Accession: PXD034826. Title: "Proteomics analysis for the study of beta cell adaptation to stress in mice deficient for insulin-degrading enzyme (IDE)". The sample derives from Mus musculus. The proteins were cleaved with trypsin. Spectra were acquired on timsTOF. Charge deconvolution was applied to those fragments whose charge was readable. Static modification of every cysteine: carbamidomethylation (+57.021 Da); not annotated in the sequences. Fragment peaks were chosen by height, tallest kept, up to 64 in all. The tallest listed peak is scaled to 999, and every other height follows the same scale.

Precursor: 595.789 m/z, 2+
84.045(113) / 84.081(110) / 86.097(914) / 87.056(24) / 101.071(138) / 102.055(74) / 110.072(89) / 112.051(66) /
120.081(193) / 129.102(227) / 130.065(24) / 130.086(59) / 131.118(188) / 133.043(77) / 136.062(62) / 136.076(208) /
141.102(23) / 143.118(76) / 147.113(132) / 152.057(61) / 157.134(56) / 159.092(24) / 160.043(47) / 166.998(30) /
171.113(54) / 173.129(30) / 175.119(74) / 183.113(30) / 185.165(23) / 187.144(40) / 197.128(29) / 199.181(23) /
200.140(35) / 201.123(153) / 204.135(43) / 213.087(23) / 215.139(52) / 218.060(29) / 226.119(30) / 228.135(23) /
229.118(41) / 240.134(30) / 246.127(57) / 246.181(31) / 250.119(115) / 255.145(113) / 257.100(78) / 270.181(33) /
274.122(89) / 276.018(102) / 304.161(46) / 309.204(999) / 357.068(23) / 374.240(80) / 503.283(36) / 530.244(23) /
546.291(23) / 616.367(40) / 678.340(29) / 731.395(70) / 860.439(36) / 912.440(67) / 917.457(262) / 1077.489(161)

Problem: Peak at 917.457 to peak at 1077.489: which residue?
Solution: A difference of 160.032 is observed; it matches cysteine (C) with carbamidomethylation, residue mass 160.031.

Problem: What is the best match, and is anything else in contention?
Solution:
- ICGEDLEGAVK (0.99)

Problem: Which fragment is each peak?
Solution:
86.10,imm. L/I
917.46,y9
129.10,y1-H2O
1077.49,y10
147.11,y1
84.05,imm. E-H2O
84.08,imm. K-NH3
274.12,b2
374.24,y4
133.04,imm. C(cam)
102.06,imm. E
731.40,y7
130.09,y1-NH3
246.13,a2
616.37,y6
503.28,y5
860.44,y8
246.18,y2
228.14,GAV internal
530.24,y10-H2O++

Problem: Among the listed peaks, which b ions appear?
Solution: b2.